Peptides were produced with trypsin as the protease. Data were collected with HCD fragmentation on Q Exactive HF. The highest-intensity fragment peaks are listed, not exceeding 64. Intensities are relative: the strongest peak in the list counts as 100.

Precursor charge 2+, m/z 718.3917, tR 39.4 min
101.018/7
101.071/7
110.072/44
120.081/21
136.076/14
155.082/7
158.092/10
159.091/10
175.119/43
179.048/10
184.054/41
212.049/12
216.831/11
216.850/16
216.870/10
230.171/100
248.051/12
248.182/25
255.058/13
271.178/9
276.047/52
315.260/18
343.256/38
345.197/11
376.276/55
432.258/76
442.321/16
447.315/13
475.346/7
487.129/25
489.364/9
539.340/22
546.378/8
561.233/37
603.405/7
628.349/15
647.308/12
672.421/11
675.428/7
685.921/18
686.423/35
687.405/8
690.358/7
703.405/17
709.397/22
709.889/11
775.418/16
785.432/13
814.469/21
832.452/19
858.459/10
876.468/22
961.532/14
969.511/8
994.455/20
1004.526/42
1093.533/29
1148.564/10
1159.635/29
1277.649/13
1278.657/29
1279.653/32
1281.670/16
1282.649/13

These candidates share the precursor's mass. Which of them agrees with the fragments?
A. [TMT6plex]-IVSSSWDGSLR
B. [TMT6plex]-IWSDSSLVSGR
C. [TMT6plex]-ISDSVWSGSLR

A, sequence [TMT6plex]-IVSSSWDGSLR.

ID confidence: firm
Fragment matches:
158.092 y1-NH3
159.091 imm W
175.119 y1
230.171 tag ion
271.178 y2-NH3
315.260 a1
343.256 b1
432.258 y4
442.321 b2
675.428 a5
703.405 b5
709.397 prec-H2O^2
709.889 prec-NH3^2
994.455 y9
1004.526 b7
1093.533 y10
1148.564 b9